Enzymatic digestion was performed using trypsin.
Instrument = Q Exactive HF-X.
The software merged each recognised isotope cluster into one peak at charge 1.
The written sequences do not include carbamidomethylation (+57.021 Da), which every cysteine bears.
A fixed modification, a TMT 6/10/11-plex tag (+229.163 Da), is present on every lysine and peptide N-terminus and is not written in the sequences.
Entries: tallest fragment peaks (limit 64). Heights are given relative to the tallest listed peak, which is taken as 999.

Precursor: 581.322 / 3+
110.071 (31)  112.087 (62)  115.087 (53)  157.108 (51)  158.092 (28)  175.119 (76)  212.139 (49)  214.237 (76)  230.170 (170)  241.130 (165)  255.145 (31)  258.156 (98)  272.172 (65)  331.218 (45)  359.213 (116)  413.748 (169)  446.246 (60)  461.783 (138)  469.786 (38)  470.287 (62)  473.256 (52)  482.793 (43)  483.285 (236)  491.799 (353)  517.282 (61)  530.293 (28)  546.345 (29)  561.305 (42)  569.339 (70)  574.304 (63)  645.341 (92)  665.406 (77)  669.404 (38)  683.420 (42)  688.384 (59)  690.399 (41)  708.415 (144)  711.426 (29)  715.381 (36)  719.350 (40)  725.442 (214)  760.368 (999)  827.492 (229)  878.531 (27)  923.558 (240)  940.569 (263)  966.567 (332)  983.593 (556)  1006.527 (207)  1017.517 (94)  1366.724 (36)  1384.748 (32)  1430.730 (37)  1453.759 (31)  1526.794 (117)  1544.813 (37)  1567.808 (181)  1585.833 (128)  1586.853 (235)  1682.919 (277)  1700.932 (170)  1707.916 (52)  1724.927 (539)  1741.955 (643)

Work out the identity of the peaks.
175.119 y1
272.172 y2
725.442 y6
491.799 y8^2
359.213 b1
446.246 b2
517.282 b3
574.304 b4
645.341 b5
760.368 b6
1017.517 b8
157.108 y1-18
158.092 y1-17
255.145 y2-17
708.415 y6-17
482.793 y8-18^2
483.285 y8-17^2
1366.724 y13-17
1453.759 b12-17
331.218 a1
1741.955 precursor
112.087 immonium R-17
230.170 tag ion

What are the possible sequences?
ESAGADTRPTVRPR (prob. 99%)